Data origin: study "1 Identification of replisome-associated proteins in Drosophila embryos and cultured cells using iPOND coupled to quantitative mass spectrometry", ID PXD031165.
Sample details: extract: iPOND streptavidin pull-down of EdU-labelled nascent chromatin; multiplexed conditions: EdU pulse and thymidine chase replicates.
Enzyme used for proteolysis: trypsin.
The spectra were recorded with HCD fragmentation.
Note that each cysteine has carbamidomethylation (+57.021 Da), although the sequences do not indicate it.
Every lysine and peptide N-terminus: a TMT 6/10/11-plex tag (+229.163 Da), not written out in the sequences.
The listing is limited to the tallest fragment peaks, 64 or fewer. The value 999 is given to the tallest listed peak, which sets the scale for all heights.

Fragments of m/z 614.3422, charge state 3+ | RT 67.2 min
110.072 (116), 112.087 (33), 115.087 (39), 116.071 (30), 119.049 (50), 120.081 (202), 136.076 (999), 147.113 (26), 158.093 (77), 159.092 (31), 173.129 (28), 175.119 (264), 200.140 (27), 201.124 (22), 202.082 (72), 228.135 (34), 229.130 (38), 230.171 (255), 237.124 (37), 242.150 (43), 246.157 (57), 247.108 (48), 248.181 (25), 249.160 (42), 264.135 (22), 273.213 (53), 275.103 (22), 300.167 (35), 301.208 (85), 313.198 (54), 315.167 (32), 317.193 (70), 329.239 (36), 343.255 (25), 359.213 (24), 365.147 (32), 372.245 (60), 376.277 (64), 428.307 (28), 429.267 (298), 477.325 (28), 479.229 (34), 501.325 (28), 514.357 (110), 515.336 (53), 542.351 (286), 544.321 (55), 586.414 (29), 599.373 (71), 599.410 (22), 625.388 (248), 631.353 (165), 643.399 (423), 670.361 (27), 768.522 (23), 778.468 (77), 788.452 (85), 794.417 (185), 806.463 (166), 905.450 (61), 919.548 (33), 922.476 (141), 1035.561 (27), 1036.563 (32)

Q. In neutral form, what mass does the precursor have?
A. Mass (neutral) 1840.005 Da, computed as (m/z − 1.00728) × 3.

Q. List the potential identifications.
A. AAGITYIQYSNIAAR - 0.99

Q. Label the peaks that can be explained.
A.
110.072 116 unknown
112.087 33 immonium R-NH3
115.087 39 unknown
116.071 30 unknown
119.049 50 unknown
120.081 202 unknown
136.076 999 immonium Y
147.113 26 unknown
158.093 77 y1-NH3
159.092 31 unknown
173.129 28 unknown
175.119 264 y1
200.140 27 NI-CO internal
201.124 22 unknown
202.082 72 SN internal
228.135 34 NI internal
229.130 38 y2-NH3
230.171 255 cleaved tag
237.124 37 unknown
242.150 43 IQ internal
246.157 57 y2
247.108 48 unknown
248.181 25 unknown
249.160 42 unknown
264.135 22 unknown
273.213 53 a1
275.103 22 unknown
300.167 35 y3-NH3
301.208 85 b1
313.198 54 unknown
315.167 32 SNI internal
317.193 70 y3
329.239 36 unknown
343.255 25 unknown
359.213 24 unknown
365.147 32 YSN internal
372.245 60 b2
376.277 64 unknown
428.307 28 unknown
429.267 298 b3
477.325 28 unknown
479.229 34 unknown
501.325 28 unknown
514.357 110 a4
515.336 53 unknown
542.351 286 b4
544.321 55 y5
586.414 29 unknown
599.373 71 unknown
599.410 22 unknown
625.388 248 b5-H2O
631.353 165 y6
643.399 423 b5
670.361 27 unknown
768.522 23 unknown
778.468 77 a6
788.452 85 b6-H2O
794.417 185 y7
806.463 166 b6
905.450 61 y8-NH3
919.548 33 b7
922.476 141 y8
1035.561 27 y9
1036.563 32 y9 isotope

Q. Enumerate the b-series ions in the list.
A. b1, b2, b3, b4, b5, b6 and b7.

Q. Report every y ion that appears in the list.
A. y1, y2, y3, y5, y6, y7, y8 and y9.

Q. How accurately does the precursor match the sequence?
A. Taking 614.3421 as the calculated m/z, the error equals +0.1 ppm.